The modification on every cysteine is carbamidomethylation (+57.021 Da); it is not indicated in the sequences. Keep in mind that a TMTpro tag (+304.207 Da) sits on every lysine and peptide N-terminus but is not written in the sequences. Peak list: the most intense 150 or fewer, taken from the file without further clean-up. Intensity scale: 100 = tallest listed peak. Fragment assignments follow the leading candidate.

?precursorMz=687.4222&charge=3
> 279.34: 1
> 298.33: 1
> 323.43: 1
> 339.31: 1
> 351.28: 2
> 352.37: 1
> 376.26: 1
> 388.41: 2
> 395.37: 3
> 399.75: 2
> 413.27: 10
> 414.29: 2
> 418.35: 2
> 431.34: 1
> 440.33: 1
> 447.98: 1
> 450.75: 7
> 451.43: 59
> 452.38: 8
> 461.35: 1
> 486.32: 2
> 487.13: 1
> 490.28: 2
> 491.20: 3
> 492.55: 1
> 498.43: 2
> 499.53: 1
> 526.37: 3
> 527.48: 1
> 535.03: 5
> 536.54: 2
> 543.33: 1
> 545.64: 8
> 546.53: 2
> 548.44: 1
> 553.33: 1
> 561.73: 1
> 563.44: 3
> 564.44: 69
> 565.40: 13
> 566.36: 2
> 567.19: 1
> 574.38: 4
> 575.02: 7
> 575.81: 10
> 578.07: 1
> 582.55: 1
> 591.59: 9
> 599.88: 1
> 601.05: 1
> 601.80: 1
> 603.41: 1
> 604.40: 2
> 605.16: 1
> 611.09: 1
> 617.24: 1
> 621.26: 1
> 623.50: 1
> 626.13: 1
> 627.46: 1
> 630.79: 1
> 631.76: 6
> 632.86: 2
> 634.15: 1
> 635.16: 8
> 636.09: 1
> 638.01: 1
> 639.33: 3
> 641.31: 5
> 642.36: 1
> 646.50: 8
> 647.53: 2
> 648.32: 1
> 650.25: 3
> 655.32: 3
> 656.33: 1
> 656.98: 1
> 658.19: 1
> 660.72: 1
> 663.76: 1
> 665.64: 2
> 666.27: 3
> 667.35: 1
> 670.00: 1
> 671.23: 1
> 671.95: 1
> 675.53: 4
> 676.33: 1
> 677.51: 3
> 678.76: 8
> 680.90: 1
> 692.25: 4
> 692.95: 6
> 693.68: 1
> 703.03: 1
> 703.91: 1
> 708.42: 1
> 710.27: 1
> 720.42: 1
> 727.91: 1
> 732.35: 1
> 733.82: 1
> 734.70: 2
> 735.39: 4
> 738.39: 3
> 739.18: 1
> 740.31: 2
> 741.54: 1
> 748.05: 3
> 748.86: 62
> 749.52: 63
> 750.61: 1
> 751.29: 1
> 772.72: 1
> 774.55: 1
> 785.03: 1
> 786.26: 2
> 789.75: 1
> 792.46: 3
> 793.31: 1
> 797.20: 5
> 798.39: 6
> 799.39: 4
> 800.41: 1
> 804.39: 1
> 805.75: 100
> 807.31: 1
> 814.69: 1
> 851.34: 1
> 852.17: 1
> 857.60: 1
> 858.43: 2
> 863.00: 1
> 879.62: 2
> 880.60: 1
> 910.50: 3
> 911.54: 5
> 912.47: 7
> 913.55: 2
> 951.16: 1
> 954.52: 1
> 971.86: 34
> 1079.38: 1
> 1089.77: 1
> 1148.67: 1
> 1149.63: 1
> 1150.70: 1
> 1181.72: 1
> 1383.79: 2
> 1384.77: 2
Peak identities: y1 = 451.43; y2 = 564.44; y3 = 677.51; y4 = 792.46; y7^2 = 545.64; b3 = 646.50; b6 = 971.86; b7^2 = 535.03; b8^2 = 591.59; b9^2 = 635.16; b10 = 1383.79; b11^2 = 748.86; b12^2 = 805.75; y1 M+1 = 452.38; y2 M+1 = 565.40; b3 M+1 = 647.53; y4 M+1 = 793.31; b10 M+1 = 1384.77
Suggested sequence: LDLPDLPLSDILK (very strong)
Chemical formula: C83[13C]14H164N16[15N]4O27 | Calculated mass: 2059.2426 Da | Share of listed intensity explained: 56% | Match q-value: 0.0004 | Protein match: Cytospin-B (SPECC1, Q5M775) | Location: 885-897 | Observed mass: 2059.245 Da | Order taken from the database: L1-L3, P4-L6

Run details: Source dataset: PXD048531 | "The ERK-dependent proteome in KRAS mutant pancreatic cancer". The origin of the sample is Homo sapiens. Urea lysis, reduction/alkylation, LysC/trypsin digestion, TMTpro 16-plex labelling, high-pH RP fractionation (24 proteome fractions; Fe-NTA then TiO2 phosphoenrichment), nanoLC C18 120 min on Orbitrap Fusion Lumos, SPS-MS3 for proteome, HCD MS2 for phosphoproteome. Experimental condition: material: cultured cells; health: pancreatic ductal adenocarcinoma (KRAS mutant); extract: total peptides (global proteome); multiplexed conditions: SCH772984 1 uM vs vehicle (DMSO), 1 h and 24 h; fraction: 16. Protease used: trypsin. Peptides were fragmented with CID and the spectra were recorded on Orbitrap Fusion Lumos. The fragment scans are low resolution (about ±0.5 m/z).